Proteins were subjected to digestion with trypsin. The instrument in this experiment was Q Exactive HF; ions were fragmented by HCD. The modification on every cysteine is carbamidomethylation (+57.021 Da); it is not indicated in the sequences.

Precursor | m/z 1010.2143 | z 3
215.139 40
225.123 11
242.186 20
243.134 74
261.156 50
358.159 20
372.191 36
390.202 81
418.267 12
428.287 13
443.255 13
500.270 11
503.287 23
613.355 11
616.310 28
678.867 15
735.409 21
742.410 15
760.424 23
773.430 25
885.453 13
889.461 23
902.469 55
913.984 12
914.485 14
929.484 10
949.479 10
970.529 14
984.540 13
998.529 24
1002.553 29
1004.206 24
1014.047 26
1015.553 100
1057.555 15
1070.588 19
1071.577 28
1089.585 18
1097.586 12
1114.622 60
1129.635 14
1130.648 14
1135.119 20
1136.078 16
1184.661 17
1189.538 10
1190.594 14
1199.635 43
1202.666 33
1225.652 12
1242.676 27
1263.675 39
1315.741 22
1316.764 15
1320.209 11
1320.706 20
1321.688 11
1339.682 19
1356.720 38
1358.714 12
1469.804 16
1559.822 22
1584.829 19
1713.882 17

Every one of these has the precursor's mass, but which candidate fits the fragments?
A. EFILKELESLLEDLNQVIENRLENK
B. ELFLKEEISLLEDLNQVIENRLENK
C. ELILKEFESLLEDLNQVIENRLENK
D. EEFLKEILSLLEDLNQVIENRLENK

The answer is B.

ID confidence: 0.99
Explained peaks:
261.156 → y2
773.430 → y6
902.469 → y7
1015.553 → y8
1114.622 → y9
1242.676 → y10
1356.720 → y11
678.867 → y11^2
1469.804 → y12
735.409 → y12^2
1584.829 → y13
1713.882 → y14
913.984 → y15^2
970.529 → y16^2
1014.047 → y17^2
1070.588 → y18^2
1135.119 → y19^2
1199.635 → y20^2
243.134 → b2
390.202 → b3
503.287 → b4
760.424 → b6
889.461 → b7
1002.553 → b8
1089.585 → b9
1202.666 → b10
1315.741 → b11
1559.822 → b13
1263.675 → b21^2
1320.209 → b22^2
885.453 → y7-NH3
998.529 → y8-NH3
1097.586 → y9-NH3
1225.652 → y10-NH3
1339.682 → y11-NH3
225.123 → b2-H2O
372.191 → b3-H2O
742.410 → b6-H2O
984.540 → b8-H2O
1071.577 → b9-H2O
1184.661 → b10-H2O
949.479 → b16-NH3^2
215.139 → a2
1004.206 → precursor-H2O^3
242.186 → int. LK
358.159 → int. LED
500.270 → int. LKEE
914.485 → y15^2 isotope
1320.706 → b22^2 isotope